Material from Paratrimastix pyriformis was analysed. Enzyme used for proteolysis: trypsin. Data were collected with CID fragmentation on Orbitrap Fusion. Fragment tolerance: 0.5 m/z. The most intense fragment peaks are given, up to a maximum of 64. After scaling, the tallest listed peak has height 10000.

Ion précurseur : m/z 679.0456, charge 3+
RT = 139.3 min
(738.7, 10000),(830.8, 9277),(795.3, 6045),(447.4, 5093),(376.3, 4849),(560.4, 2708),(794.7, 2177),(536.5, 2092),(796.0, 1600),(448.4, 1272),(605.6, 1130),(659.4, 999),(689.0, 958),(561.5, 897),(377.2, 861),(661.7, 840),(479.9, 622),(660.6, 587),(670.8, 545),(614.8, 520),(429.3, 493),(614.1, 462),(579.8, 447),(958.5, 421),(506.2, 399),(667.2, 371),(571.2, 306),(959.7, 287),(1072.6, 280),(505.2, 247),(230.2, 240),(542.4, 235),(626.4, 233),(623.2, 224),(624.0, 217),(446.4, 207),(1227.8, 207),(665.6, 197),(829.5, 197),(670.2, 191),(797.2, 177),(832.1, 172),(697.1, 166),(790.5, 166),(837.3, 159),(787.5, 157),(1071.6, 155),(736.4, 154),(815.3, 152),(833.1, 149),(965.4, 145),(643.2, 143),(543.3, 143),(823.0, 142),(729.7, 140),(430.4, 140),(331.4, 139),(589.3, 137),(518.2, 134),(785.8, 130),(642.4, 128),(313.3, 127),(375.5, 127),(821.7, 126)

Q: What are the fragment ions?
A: 376.3 (y1 +K[+229.1629]), 447.4 (y2 +A), 560.4 (y3 +L), 659.4 (y4 +V), 506.2 (b2 +[+229.1629]-EF), 958.5 (b6), 536.5 (b7^2 +I), 579.8 (b8^2 +S), 623.2 (b9^2 +S), 689.0 (b10^2 +M), 738.7 (b11^2 +V), 795.3 (b12^2 +L), 830.8 (b13^2 +A), 429.3 (y2-18), 542.4 (y3-18), 377.2 (y1 iso1), 430.4 (y2-18 iso1), 448.4 (y2 iso1), 561.5 (y3 iso1), 959.7 (b6 iso1)

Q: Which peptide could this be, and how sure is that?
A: [+229.1629]-EFPPEEISSMVLAK[+229.1629] (99%)

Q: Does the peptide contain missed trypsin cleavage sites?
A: Zero.